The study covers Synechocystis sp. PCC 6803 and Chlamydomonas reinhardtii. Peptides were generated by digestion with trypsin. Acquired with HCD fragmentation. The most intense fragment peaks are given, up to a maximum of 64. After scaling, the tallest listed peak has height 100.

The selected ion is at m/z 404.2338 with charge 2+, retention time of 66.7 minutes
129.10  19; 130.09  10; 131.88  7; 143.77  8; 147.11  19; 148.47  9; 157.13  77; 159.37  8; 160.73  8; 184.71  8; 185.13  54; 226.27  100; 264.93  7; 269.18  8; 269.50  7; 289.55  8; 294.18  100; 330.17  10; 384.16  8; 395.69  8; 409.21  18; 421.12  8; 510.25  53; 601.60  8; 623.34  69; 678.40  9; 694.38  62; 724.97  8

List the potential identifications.
LAITDFK (99%)

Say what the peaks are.
294.18 y2; 157.13 a2; 623.34 y5; 694.38 y6; 185.13 b2; 510.25 y4; 129.10 y1-H2O; 147.11 y1; 409.21 y3; 330.17 internal ITD; 130.09 y1-NH3